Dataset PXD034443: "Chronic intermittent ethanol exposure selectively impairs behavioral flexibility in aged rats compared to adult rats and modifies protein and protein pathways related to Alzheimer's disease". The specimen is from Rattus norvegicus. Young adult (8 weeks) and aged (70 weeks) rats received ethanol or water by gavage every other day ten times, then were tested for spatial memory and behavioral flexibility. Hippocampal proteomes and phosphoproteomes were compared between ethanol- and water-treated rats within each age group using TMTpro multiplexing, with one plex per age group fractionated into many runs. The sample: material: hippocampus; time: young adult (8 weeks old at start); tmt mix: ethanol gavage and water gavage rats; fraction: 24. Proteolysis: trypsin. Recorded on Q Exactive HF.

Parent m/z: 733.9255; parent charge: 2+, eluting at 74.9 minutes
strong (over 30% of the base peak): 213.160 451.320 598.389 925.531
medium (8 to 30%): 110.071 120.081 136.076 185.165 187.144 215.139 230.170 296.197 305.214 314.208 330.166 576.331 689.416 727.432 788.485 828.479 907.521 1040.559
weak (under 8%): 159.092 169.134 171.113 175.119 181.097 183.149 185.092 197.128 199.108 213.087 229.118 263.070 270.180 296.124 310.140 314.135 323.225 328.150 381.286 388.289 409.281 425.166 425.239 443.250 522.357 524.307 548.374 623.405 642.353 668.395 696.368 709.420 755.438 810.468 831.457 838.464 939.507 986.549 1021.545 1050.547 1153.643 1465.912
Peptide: VLTIDPTEFK(tmtpro) - very strong
Share of listed intensity explained: 75%
Bond coverage: 8 of 9
Protein match: Coatomer subunit alpha (Copa, G3V6T1)
Position in protein: 592-601
Protein's organism: Rattus norvegicus
Order not fixed by the main ion series: V1-L2
Matched peaks:
120.081 → F immonium
171.113 → PT-CO internal
181.097 → PT-H2O internal
185.092 → DP-CO internal
185.165 → a2
187.144 → LT-CO internal
197.128 → LT-H2O internal
199.108 → PT internal
213.087 → DP internal
213.160 → b2
215.139 → LT internal
229.118 → ID internal
296.124 → DPT-H2O internal
296.197 → b3-H2O
305.214 → whole tag
310.140 → PTE-H2O internal
314.135 → DPT internal
314.208 → b3
328.150 → PTE internal
330.166 → TID internal
409.281 → b4-H2O
443.250 → LTID internal
451.320 → y1
524.307 → b5-H2O
598.389 → y2
709.420 → y3-H2O
727.432 → y3
810.468 → y4-H2O
828.479 → y4
907.521 → y5-H2O
925.531 → y5
1040.559 → y6
1153.643 → y7